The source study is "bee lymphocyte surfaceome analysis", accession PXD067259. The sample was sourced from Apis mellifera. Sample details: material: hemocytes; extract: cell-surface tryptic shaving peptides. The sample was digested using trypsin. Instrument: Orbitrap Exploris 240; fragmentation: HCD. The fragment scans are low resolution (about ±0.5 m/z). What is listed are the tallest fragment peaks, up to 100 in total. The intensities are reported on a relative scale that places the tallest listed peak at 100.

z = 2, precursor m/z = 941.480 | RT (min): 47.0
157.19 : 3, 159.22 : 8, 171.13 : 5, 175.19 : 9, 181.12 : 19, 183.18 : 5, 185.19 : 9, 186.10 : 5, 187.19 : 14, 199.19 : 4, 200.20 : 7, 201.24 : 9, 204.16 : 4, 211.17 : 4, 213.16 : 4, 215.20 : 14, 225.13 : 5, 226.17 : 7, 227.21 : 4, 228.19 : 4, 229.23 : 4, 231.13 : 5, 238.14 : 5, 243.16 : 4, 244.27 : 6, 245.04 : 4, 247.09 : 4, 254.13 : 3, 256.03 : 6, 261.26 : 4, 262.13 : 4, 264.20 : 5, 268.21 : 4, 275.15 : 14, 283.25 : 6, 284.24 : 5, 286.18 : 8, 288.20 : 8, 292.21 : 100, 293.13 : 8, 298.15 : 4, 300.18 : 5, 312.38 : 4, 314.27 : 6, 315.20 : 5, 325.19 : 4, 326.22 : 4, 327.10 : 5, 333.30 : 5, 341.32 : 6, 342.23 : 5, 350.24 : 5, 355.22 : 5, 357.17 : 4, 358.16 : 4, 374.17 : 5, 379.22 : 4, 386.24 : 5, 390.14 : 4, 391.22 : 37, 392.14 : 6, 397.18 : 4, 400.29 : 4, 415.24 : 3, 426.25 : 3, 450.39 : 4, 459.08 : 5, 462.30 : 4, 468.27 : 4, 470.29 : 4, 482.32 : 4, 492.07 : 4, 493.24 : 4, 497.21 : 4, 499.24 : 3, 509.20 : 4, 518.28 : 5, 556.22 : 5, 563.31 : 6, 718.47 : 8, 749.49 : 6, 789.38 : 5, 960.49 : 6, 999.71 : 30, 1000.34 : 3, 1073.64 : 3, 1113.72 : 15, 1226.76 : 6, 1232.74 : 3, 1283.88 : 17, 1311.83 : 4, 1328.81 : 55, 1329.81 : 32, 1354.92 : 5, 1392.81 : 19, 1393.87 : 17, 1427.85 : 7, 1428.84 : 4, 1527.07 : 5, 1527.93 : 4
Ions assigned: y1-H2O 157.19 | imm(W) 159.22 | y1 175.19 | a2 264.20 | b2-NH3 275.15 | y2 288.20 | b2 292.21 | b3-NH3 374.17 | b3 391.22 | b3 M+1 392.14 | a4 462.30 | y5 563.31 | y6 749.49 | y12 1392.81 | y12 M+1 1393.87
Peptide: YQVVPSALQM[Oxidation]WSTSLR
Probability correct: 0.90
Modified residues: oxidation on M10 | Formula: C84H132N22O25S | Theoretical neutral mass: 1880.9455 Da | Share of listed intensity explained: 31% | Cleavages seen: 7 of 15 | Protein: Hexamerin 70b (Hex70b, Q6J4Q1) | Position in protein: 398-413 | Order not shown by the fragments: Y1-Q2, P5-M10, S12-S14